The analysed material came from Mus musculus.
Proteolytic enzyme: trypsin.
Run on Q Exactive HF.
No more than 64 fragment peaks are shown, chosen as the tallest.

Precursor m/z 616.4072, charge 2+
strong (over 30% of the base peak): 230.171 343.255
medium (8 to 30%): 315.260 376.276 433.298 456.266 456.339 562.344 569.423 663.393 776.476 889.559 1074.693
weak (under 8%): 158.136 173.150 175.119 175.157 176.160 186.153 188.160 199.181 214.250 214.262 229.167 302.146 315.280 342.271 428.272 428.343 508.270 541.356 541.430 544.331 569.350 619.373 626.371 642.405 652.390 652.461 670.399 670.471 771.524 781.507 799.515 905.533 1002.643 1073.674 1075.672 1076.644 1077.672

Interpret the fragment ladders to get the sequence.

The precursor, m/z 616.4072 with charge state 2+, has neutral mass 1230.800 Da.

y fragments, read from the C-terminus, starting with one water and one proton (19.018):
y1 376.276: +357.258 = K(+229.16)
y2 433.298: +57.022 = G
y3 562.344: +129.046 = E
y4 663.393: +101.049 = T
y5 776.476: +113.083 = L/I
y6 889.559: +113.083 = L/I
Gap from the last y ion to MH+: 342.25 = L/I with the terminal +229.16

b-ion series, N-terminus onward, starting at 1.007 (a proton):
b1 343.255: +342.248 = L/I with the terminal +229.16
b2 456.339: +113.084 = L/I
b3 569.423: +113.084 = L/I
b4 670.471: +101.048 = T
b5 799.515: +129.044 = E
From the last b ion to the whole peptide (MH+, less water): 414.28 = a gap that could be G + K(+229.16)

Answer: the peptide is [TMT6plex]-LILTEGK[TMT6plex], with calculated mass 1230.795 Da. The mass differences alone cannot distinguish L from I.

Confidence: 98%
Annotated peaks: intact tag 230.171, a1 315.260, b1 343.255, y1 376.276, a2 428.343, y2 433.298, b2 456.339, a3 541.430, y3-H2O 544.331, y3 562.344, b3 569.423, b4-H2O 652.461, y4 663.393, b4 670.471, a5 771.524, y5 776.476, b5-H2O 781.507, b5 799.515, y6 889.559